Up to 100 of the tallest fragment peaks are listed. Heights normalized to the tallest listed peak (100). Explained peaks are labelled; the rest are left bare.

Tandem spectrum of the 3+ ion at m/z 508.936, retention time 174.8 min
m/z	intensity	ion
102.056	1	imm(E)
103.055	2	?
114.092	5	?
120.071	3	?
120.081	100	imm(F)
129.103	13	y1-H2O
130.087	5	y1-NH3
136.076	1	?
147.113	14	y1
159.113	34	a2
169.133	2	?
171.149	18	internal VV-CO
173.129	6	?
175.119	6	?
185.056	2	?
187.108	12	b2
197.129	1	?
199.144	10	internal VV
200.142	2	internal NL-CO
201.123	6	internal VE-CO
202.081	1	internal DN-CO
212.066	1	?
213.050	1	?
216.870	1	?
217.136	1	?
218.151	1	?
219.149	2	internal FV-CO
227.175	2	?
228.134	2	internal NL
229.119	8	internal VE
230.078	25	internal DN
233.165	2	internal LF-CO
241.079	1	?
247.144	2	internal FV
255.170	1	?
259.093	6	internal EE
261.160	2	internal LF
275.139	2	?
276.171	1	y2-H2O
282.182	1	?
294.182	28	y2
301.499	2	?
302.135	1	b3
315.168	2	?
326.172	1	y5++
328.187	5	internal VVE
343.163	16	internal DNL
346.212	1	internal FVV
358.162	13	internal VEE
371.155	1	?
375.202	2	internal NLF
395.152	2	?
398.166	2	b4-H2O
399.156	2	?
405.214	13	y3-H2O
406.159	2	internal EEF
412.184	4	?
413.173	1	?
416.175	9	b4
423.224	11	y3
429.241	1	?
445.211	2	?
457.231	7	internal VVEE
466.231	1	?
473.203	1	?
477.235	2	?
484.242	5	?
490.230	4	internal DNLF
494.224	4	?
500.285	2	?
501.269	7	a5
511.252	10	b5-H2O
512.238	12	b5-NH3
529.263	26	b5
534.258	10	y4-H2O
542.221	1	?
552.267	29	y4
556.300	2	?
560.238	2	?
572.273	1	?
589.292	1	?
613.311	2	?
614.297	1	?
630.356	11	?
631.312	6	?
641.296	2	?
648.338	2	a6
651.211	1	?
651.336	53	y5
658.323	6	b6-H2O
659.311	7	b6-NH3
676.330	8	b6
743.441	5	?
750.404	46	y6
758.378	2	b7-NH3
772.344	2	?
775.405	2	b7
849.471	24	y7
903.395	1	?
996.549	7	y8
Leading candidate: SVDNLFVVVEEFK
Conf.: 99%
Other contenders: -
Formula: C71H109N15O22; Monoisotopic mass: 1523.7872 Da; Explained intensity: 85%; Backbone bonds with an ion: 11 of 12; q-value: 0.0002; Residues the ladder does not order: S1-V2

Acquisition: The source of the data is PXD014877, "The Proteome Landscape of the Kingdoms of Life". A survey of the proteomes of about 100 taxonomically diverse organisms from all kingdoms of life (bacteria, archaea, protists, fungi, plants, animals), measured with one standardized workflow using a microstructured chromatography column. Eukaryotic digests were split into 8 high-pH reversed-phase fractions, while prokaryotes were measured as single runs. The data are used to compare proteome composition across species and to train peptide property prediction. Sample conditions: organism: Gallus gallus; fraction: high-pH fraction 7. Digestion enzyme: trypsin. Fragment spectra were generated by HCD and measured on Q Exactive.